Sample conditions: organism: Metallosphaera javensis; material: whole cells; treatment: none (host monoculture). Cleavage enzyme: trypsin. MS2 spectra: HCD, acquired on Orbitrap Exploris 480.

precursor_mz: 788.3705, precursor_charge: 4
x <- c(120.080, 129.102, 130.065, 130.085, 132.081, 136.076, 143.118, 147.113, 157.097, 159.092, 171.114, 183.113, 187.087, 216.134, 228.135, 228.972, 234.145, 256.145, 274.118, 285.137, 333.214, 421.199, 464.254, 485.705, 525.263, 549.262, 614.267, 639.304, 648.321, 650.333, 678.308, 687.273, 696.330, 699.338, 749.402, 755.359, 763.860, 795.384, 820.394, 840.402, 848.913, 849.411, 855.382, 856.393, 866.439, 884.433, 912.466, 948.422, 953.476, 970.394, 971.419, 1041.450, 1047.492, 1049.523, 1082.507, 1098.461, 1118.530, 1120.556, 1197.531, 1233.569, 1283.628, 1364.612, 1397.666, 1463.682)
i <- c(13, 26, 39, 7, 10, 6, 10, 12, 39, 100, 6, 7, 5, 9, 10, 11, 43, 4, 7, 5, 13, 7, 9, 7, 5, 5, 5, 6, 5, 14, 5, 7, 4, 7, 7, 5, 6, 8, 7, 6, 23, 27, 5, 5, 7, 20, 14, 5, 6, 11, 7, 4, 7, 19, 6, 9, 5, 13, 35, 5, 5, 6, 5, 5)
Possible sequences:
- VGAPWHFASEDWAGLENYAHYVWMVSK, probability 99%
PTMs: none
Cleavages seen: 23 of 26
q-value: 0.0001
Measured neutral mass: 3149.453 Da
Order not fixed by the main ion series: V1-G2, P4-H6
Peak labels: y1 at 147.11 | y2 at 234.15 | y3 at 333.21 | y4 at 464.25 | y5 at 650.33 | y6 at 749.40 | y7 at 912.47 | y8 at 1049.52 | y8^2 at 525.26 | y9 at 1120.56 | y10 at 1283.63 | y11 at 1397.67 | y11^2 at 699.34 | y12^2 at 763.86 | y13^2 at 820.39 | y14^2 at 848.91 | y15^2 at 884.43 | b2 at 157.10 | b3 at 228.14 | b6 at 648.32 | b7 at 795.38 | b8 at 866.44 | b9 at 953.48 | b10 at 1082.51 | b11 at 1197.53 | y1-17 at 130.09 | y2-18 at 216.13 | y14-17^2 at 840.40 | a2 at 129.10 | internal-GL-28 at 143.12 | internal-GL at 171.11 | internal-HF at 285.14 | internal-PWH at 421.20 | internal-PWHFA at 639.30 | F immonium at 120.08 | Y immonium at 136.08 | W immonium at 159.09 | y14^2 iso1 at 849.41